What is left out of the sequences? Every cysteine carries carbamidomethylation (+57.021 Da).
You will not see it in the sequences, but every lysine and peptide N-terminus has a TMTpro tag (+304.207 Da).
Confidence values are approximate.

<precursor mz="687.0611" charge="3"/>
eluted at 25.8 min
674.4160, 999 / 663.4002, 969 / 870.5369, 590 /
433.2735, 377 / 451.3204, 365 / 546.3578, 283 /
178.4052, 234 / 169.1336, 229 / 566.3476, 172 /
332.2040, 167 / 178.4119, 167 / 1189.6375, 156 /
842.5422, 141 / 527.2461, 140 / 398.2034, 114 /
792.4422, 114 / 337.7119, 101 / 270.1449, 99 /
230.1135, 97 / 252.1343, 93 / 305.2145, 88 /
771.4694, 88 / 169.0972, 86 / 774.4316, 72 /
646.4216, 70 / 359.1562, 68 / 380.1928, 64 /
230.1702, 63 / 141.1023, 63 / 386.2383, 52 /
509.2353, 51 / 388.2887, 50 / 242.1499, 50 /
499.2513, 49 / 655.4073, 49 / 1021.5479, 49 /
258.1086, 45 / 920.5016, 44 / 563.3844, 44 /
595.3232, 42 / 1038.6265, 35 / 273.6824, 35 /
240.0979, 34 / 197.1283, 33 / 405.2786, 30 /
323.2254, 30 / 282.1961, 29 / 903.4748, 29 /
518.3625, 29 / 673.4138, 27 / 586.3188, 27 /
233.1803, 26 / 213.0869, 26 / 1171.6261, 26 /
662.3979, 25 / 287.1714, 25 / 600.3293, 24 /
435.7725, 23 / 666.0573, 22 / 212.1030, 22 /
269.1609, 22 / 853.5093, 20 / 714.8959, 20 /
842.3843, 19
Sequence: QLQPVPATQEPDK
Confidence in the match: very strong
Molecular formula: C79[13C]14H153N19[15N]4O28; Calculated monoisotopic mass: 2058.1607 Da; Intensity explained: 83%; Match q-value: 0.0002; Source protein: Delta and Notch-like epidermal growth factor-related receptor (DNER, Q8NFT8); Protein positions: 152-164; Residues the ladder does not order: P6-A7
What each peak is: internal-PA-CO 141.1023, internal-PA 169.0972, internal-PV-CO 169.1336, internal-PV 197.1283, internal-TQ-H2O 212.1030, internal-PD 213.0869, internal-TQ 230.1135, internal-QE-H2O 240.0979, internal-LQ 242.1499, internal-PAT-H2O 252.1343, internal-QE 258.1086, internal-PAT 270.1449, intact tag 305.2145, y3++ 332.2040, internal-TQE 359.1562, internal-PATQ 398.2034, a1 405.2786, b1 433.2735, y1 451.3204, a2 518.3625, internal-PATQE 527.2461, b2 546.3578, y2 566.3476, y8-H2O++ 586.3188, y8++ 595.3232, a3 646.4216, y3 663.4002, b3 674.4160, b4 771.4694, y4-H2O 774.4316, y4 792.4422, a5 842.5422, b5-NH3 853.5093, b5 870.5369, y5-NH3 903.4748, y5 920.5016, y6 1021.5479, b7 1038.6265, y8-H2O 1171.6261, y8 1189.6375

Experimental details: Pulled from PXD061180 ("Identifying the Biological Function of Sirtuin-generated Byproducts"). The sample was obtained from Homo sapiens. The sample: strain: HCT116; material: cell lysate; extract: soluble fraction after 48-58 °C heat gradient; multiplexed treatments: water control, O-acetyl-ADP-ribose, ADP-ribose, nicotinamide, NAD, AMP (1 mM each). enzyme=trypsin. The spectra come from Orbitrap Fusion Lumos, and fragmentation was by HCD.